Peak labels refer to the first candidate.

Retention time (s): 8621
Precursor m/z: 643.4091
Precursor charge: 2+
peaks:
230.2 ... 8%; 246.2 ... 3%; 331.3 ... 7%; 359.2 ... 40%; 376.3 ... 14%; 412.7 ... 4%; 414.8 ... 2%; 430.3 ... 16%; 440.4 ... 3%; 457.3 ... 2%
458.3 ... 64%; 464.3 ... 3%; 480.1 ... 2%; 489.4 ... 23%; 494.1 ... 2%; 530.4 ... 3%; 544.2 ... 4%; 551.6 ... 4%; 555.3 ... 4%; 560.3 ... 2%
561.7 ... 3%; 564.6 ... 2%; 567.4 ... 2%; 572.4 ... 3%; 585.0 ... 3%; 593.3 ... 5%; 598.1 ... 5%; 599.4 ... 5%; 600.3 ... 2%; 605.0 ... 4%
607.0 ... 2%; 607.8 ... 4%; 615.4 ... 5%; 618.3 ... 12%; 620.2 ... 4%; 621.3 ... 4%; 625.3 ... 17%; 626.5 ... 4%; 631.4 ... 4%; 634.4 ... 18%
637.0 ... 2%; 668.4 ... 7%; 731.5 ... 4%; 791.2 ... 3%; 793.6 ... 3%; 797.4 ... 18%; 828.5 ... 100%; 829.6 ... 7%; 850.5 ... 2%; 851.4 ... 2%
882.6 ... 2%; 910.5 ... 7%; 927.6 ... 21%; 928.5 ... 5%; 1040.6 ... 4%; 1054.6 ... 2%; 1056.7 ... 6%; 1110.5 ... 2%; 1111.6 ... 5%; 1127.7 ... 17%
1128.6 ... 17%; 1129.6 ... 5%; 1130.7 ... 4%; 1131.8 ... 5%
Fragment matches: 828.5 is y5; 458.3 is b2; 359.2 is b1; 489.4 is y2; 927.6 is y6; 634.4 is parent-H2O++; 797.4 is b5; 430.3 is a2; 376.3 is y1; 618.3 is y3; 829.6 is y5 13C; 331.3 is a1; 668.4 is b4; 928.5 is y6 13C; 555.3 is b3; 731.5 is y4; 440.4 is b2-H2O; 464.3 is y6++; 414.8 is y5++; 882.6 is a6
ID: [TMT6plex]-EVPIEIK[TMT6plex] 99%
Calculated monoisotopic mass: 1284.8059 Da
Matched intensity: 65%
Cleavages seen: 6 of 6
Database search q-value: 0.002
Protein's organism: Rattus norvegicus

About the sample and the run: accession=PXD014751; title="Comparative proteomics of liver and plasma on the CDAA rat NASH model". The biological source of the sample is Rattus norvegicus. The sample: strain: Han Wistar (RjHan:WI); time: 12 weeks on diet; diet: CDAA and CSAA animals mixed in one TMT plex. Digestion: trypsin. Measured on Orbitrap Fusion Lumos (CID). Fragment m/z values are accurate only to about 0.5.